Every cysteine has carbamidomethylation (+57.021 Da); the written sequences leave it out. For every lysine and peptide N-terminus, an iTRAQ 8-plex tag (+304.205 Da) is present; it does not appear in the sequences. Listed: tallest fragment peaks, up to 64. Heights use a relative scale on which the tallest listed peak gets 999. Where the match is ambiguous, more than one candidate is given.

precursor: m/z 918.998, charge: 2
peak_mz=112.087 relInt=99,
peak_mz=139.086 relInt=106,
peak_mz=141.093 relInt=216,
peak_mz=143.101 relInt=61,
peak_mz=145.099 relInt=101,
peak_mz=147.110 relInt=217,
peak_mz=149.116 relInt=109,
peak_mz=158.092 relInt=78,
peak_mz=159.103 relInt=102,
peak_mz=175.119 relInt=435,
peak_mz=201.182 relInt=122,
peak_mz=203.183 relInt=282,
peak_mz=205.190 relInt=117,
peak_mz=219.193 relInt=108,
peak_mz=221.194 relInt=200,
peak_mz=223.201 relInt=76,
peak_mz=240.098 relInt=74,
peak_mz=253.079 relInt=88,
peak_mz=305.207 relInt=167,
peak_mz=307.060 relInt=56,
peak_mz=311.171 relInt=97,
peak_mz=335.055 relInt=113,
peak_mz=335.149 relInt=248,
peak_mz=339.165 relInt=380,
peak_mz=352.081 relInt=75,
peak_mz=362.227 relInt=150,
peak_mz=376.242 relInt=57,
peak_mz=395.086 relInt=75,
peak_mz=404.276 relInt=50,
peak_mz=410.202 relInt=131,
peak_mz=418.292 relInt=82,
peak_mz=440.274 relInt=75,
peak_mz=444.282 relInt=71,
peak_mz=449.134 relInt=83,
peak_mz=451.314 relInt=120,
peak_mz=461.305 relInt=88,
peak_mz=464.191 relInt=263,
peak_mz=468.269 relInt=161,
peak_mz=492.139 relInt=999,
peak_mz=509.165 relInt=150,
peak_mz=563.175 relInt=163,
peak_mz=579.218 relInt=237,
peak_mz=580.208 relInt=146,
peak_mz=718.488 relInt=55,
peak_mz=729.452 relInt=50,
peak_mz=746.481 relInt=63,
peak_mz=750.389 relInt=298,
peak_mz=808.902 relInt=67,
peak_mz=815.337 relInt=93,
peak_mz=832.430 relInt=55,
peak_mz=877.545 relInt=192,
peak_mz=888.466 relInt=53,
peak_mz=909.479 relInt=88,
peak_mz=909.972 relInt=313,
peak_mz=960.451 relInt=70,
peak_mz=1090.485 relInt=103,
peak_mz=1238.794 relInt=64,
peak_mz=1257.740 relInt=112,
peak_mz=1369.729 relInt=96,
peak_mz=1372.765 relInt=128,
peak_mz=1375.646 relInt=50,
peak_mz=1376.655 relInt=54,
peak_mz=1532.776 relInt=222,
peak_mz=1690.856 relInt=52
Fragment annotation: 175.119 [y1]; 877.545 [y5]; 1369.729 [y9]; 468.269 [b1]; 960.451 [b5]; 158.092 [y1-NH3]; 440.274 [a1]; 112.087 [imm. R-NH3]
Possible identities:
  YTEFDVGNKR 0.35

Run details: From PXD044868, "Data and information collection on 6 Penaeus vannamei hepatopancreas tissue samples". The sample is from Penaeus vannamei. Experimental condition: material: hepatopancreas; treatment: white spot syndrome virus infection; time: 12 h post infection. The enzyme used for digestion was trypsin. Acquired on Q Exactive HF.